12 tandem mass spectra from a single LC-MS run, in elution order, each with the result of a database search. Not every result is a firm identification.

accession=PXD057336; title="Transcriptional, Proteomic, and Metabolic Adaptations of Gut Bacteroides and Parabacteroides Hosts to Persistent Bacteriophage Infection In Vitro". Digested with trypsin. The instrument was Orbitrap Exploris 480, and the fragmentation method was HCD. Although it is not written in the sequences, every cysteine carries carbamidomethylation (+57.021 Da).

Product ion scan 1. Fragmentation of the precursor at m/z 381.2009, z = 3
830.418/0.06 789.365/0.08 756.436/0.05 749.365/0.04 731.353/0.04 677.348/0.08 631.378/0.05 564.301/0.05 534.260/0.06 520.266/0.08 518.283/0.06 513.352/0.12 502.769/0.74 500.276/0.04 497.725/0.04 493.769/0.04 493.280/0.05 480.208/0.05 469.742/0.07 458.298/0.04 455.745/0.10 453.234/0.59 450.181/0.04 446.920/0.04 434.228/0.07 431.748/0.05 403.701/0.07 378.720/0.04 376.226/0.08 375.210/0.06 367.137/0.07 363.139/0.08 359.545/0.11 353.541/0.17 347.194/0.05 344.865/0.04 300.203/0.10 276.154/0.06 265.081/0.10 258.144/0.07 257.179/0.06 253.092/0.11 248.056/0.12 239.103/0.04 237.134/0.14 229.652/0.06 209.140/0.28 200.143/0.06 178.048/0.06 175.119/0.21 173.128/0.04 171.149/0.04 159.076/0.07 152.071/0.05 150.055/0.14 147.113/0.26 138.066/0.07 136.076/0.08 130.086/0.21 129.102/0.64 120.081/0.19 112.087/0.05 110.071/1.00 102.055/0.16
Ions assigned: 175.12: y1, 450.18: y3, 403.70: y6 2+, 453.23: y7 2+, 502.77: y8 2+, 237.13: b2, 789.37: y6-NH3, 209.14: a2, 110.07: Imm-H, 112.09: Imm-R-NH3
Putative peptide: HVVSLRCDR - fairly confident, 85%
Mods: only the fixed ones; Molecular formula: C46H80N18O14S; Order not shown by the fragments: S4-R6, C7-D8

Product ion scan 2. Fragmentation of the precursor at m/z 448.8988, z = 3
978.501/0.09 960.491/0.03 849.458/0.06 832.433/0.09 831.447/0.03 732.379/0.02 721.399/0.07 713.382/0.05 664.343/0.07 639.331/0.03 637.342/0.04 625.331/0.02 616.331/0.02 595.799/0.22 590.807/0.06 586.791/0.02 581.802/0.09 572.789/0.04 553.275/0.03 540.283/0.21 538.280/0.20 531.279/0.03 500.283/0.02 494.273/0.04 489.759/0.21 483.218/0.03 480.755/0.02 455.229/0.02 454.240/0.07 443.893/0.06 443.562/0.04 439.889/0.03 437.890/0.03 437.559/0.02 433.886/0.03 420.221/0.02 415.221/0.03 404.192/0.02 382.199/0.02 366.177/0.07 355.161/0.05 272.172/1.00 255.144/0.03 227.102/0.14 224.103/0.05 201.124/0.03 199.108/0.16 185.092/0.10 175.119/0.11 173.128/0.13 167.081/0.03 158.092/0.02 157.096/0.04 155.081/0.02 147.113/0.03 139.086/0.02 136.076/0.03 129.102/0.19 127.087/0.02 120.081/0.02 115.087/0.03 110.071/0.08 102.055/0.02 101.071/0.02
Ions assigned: 147.11: y1, 616.33: y5, 713.38: y6, 572.79: y11 2+, 201.12: b2, 129.10: y1-H2O, 173.13: a2, 102.06: Imm-E, 136.08: Imm-Y
Putative peptide: SIGPGGYPPDKEK - tentative, 55%

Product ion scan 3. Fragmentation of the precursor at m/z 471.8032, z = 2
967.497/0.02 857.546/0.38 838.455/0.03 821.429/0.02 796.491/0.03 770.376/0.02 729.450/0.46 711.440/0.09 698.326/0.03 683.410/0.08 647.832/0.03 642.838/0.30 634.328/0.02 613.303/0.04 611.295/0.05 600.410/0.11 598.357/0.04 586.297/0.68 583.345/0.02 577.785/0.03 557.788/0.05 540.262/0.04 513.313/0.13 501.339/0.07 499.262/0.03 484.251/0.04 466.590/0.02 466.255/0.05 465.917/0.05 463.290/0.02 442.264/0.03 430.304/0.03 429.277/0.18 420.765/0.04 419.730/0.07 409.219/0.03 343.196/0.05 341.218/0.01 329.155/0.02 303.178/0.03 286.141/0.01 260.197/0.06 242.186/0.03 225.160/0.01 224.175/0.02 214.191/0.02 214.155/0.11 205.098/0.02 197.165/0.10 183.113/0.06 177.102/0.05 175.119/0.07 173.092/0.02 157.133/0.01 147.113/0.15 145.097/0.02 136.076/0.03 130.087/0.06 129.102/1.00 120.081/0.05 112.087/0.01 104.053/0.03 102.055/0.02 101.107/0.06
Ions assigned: none made
Putative peptide: unassigned
Seems to contain ions of: RGDIGNTSAMYAR, charge 3, m/z 471.23; its peaks: 175.12: y1, 329.16: b3, 409.22: y3, 499.26: b5, 540.26: y4, 611.30: y5, 613.30: b6, 698.33: y6

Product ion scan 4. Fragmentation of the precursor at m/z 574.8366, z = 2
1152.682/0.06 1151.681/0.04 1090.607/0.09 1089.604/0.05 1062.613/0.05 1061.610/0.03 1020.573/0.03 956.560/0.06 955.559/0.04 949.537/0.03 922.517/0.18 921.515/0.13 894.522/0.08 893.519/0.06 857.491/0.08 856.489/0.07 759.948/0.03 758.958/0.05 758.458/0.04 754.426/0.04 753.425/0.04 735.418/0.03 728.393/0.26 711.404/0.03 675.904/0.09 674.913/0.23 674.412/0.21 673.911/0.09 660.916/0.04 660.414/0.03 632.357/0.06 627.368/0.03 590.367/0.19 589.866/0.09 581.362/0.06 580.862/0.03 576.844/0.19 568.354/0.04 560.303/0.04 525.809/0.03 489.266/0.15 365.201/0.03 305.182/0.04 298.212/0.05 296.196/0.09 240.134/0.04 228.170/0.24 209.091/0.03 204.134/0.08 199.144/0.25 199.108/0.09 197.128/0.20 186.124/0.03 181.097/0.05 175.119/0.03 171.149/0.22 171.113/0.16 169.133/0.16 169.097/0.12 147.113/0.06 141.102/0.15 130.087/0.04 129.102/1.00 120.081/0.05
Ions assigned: 147.11: y1, 204.13: y2, 949.54: y9, 1020.57: y10, 129.10: y1-H2O, 130.09: y1-NH3, 186.12: y2-H2O, 240.13: b3-NH3
Putative peptide: KAGYLVEALGK - leaning, 80%
Apparently also in the isolation window: VVVKPVTRPTTPAPAPTPVVKPAAPSTGK, charge 5, m/z 573.54; its peaks: 199.14: b2, 298.21: b3, 305.18: y3, 489.27: y5, 560.30: y6, 728.39: y8, 856.49: y9, 955.56: y10, 1151.68: y12

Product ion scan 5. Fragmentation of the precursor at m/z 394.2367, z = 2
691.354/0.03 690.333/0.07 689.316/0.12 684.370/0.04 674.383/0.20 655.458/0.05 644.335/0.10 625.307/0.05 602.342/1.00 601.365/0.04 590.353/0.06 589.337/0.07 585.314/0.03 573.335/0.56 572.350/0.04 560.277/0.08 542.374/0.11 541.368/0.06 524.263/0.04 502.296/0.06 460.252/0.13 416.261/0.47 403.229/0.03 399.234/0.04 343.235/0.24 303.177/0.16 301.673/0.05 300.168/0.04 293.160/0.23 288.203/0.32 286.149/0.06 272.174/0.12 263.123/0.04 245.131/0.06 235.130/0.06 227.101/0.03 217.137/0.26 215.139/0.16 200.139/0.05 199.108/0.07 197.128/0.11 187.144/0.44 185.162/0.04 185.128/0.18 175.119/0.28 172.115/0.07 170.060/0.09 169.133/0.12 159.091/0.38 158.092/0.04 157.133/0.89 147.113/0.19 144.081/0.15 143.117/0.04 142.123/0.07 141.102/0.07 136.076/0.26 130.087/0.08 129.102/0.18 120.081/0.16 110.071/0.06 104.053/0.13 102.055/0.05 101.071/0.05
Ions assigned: 175.12: y1, 288.20: y2, 403.23: y3, 460.25: y4, 573.34: y5, 674.38: y6, 215.14: b2, 158.09: y1-NH3, 197.13: b2-H2O, 187.14: a2
Putative peptide: LTLGDIR - fairly confident, 95%
Mods: none; Molecular formula: C34H62N10O11; Order not shown by the fragments: none

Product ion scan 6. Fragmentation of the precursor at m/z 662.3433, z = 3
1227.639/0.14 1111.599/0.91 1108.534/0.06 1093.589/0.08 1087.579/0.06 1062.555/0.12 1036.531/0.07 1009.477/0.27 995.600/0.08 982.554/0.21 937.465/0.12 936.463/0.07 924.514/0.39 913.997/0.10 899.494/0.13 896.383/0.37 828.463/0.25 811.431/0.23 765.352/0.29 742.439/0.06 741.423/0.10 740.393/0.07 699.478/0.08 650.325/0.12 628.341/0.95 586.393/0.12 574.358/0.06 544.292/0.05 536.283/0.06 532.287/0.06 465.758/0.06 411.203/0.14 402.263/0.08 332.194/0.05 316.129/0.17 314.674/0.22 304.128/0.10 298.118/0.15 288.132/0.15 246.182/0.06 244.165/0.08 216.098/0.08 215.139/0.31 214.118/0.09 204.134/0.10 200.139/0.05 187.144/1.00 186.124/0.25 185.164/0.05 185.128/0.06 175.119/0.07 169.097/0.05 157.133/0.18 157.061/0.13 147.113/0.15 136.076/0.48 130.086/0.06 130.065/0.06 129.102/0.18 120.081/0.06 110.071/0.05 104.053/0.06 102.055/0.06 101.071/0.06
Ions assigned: none made
Putative peptide: no reliable match
Seems to contain ions of: KLSPENAAIYASLPEGVAR, charge 3, m/z 662.69; its peaks: 175.12: y1, 628.34: y6, 740.39: b7, 741.42: y7, 811.43: b8, 828.46: y8, 899.49: y9, 924.51: b9, 1062.56: y10, 1087.58: b10

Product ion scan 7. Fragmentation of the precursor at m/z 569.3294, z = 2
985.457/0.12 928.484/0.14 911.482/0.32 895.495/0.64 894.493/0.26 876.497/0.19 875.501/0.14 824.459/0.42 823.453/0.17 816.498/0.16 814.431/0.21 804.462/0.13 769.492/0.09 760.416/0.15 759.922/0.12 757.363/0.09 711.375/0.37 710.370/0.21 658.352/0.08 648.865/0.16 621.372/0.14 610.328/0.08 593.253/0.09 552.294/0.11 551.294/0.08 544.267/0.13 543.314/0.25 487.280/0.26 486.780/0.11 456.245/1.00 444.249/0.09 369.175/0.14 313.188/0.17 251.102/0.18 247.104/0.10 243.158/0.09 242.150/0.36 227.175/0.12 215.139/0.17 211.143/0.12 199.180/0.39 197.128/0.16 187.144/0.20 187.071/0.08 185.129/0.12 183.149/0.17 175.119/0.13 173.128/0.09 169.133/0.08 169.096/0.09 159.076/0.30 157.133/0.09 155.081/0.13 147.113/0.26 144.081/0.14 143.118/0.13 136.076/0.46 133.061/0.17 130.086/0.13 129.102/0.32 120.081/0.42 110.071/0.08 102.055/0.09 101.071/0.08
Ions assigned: 147.11: y1, 543.31: y5, 814.43: y8, 911.48: y9, 456.25: y9 2+, 227.18: b2, 129.10: y1-H2O, 130.09: y1-NH3, 199.18: a2, 369.18: int(PGVD)
Putative peptide: LLPGVDPDALK - fairly confident, 85%
Mods: none; Molecular formula: C52H88N12O16; Order not shown by the fragments: G4-D6, P7-L10
Apparently also in the isolation window: AGIALTDTFVK, charge 2, m/z 568.32; its peaks: 242.15: b3, 313.19: b4, 710.37: y6, 823.45: y7, 894.49: y8

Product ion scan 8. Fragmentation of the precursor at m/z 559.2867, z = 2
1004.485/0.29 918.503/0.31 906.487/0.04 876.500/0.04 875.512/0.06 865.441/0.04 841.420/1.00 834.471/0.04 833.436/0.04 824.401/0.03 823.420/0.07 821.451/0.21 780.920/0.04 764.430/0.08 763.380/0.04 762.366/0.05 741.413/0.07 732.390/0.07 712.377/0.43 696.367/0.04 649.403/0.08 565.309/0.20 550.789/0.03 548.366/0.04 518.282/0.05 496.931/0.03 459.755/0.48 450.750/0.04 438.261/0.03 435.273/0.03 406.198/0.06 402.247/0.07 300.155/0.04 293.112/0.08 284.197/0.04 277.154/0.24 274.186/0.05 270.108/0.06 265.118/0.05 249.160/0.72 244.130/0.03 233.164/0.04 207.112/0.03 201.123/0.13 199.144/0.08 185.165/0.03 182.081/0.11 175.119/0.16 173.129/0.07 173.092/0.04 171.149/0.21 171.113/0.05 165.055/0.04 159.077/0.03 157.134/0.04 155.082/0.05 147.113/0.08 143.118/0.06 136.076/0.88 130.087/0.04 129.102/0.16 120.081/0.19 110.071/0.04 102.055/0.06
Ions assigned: 175.12: y1, 274.19: y2, 402.25: y3, 565.31: y4, 712.38: y5, 841.42: y6, 1004.49: y7, 277.15: b2, 406.20: b3, 823.42: y6-H2O, 824.40: y6-NH3, 249.16: a2, 265.12: int(YE-CO), 293.11: int(YE), 102.06: Imm-E, 120.08: Imm-F, 136.08: Imm-Y
Putative peptide: LYEFYQVR - confident, 99%
Mods: none; Molecular formula: C54H76N12O14; Order not shown by the fragments: none

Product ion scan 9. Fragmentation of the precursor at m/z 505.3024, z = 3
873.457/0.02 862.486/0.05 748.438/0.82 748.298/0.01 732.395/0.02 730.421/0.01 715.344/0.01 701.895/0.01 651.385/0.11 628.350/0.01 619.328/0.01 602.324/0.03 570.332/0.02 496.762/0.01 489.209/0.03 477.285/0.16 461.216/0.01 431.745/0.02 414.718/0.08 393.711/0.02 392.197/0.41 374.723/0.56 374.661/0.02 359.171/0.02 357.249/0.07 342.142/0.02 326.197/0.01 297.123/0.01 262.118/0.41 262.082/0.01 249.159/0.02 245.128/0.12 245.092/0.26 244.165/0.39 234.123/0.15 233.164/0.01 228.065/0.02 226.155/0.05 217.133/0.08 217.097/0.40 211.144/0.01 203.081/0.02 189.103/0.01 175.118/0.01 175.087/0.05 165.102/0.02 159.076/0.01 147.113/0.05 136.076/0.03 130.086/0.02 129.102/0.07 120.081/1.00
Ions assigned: none made
Putative peptide: no peptide assigned
Seems to contain ions of: FNPFFIPK, charge 2, m/z 505.28; its peaks: 147.11: y1, 244.17: y2, 262.12: b2, 357.25: y3, 359.17: b3, 651.39: y5, 748.44: y6, 862.49: y7

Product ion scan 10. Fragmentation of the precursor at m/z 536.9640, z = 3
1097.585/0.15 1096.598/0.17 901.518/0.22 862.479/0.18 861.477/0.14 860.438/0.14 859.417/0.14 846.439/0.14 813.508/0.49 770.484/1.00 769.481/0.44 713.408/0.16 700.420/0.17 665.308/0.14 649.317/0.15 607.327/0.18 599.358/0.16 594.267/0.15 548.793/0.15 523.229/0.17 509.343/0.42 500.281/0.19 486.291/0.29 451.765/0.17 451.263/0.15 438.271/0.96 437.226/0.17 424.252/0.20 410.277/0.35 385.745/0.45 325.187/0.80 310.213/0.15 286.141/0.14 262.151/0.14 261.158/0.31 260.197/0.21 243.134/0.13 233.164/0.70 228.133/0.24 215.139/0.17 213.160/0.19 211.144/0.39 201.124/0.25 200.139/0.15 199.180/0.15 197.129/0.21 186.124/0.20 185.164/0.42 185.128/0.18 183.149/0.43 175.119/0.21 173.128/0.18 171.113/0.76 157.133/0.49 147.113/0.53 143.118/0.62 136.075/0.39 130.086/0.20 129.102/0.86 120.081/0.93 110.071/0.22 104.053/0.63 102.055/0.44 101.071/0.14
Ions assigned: none made
Putative peptide: none found

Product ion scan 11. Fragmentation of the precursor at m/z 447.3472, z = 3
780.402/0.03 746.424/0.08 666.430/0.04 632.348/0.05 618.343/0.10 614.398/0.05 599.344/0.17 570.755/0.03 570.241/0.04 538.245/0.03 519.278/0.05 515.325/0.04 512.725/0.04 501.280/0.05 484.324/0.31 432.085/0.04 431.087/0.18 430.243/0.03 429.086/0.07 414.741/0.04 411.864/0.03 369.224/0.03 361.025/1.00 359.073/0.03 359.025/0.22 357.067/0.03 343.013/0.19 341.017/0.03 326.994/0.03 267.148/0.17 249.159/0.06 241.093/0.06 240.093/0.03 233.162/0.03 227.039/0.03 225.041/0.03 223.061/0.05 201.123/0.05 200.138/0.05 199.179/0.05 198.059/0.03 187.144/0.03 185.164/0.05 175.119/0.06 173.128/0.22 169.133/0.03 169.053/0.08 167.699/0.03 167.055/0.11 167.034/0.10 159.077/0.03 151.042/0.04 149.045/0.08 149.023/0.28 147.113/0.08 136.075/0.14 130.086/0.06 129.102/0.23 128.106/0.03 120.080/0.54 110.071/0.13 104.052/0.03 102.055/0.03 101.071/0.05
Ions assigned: none made
Putative peptide: unassigned

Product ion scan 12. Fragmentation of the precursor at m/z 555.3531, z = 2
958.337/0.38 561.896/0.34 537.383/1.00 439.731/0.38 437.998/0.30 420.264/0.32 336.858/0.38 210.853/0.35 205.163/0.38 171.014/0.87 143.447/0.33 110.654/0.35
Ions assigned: none made
Putative peptide: unidentified